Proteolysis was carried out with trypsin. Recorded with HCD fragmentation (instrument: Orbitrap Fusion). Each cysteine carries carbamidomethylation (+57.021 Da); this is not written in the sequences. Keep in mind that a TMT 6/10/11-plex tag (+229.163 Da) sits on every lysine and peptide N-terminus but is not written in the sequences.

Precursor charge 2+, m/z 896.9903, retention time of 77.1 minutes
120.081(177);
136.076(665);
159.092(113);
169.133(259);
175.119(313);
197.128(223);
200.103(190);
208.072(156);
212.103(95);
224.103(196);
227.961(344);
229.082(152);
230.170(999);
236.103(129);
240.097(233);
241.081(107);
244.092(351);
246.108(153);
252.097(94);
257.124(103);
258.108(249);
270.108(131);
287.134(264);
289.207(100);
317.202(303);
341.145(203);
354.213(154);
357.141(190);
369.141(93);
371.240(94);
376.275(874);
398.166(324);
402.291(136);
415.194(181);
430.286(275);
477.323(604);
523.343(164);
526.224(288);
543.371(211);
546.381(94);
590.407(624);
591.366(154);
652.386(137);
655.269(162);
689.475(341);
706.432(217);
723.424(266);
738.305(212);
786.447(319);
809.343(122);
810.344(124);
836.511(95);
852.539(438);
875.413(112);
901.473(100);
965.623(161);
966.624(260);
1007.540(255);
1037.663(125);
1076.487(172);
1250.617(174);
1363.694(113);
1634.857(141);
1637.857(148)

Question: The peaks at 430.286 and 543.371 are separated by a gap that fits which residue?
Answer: Taking the difference yields 113.085, in agreement with leucine or isoleucine (L/I), residue mass 113.084.

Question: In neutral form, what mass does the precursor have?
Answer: 1791.966 Da, which is the difference m/z − 1.00728 multiplied by 2.

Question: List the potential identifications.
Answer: SIIYWDVSTGAPVR 99%

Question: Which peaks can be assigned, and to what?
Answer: 230.170: intact tag | 136.076: imm Y | 786.447: y8 | 175.119: y1 | 317.202: b1 | 430.286: b2 | 1007.540: b6 | 706.432: b4 | 543.371: b3 | 1250.617: y11 | 354.213: y3-NH3 | 246.108: int. STG | 402.291: a2 | 159.092: imm W | 1363.694: y12 | 901.473: y9 | 289.207: a1 | 371.240: y3

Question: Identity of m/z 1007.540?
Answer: m/z 1007.540 is labelled b6, which refers to the first 6 residues (SIIYWD), charge 1+.

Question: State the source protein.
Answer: WD repeat domain-containing protein 83 (MET30, Q9VJL9), residues 82 to 95.

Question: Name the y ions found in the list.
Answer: y1, y3, y8, y9, y11 and y12.

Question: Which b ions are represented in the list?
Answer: b1, b2, b3, b4 and b6.